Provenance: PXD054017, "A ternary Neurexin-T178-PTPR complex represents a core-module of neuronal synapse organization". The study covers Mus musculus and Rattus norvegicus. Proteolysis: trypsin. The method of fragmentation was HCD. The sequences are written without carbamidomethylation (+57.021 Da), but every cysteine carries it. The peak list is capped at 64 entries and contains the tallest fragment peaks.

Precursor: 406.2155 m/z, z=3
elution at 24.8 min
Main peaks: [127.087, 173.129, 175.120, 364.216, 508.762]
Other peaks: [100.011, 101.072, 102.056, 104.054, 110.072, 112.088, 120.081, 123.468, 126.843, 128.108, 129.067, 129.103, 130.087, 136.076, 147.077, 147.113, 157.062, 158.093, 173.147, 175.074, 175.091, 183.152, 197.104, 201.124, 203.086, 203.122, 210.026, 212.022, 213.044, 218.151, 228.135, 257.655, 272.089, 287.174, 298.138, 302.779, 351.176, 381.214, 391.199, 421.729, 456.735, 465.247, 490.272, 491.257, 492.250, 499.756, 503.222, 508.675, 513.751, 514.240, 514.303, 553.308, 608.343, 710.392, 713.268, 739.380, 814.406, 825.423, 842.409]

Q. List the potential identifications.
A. SISSDGRPLER
ID confidence: 0.99
Alternative assignments: none close

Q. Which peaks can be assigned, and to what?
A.
y1	175.12
y4	514.30
y4^2	257.66
y6^2	364.22
y7^2	421.73
y8^2	465.25
y9^2	508.76
b2	201.12
y1-17	158.09
y6-17	710.39
y7-17	825.42
y8-17^2	456.74
y9-18^2	499.76
a2	173.13
int SS-28	147.08
int SS-18	157.06
int SS	175.07
imm(E)	102.06
imm(R-17)	112.09

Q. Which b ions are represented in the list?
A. b2.

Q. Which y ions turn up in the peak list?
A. y1, y4, y6, y7, y8 and y9.

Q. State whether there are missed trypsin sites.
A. The peptide contains none.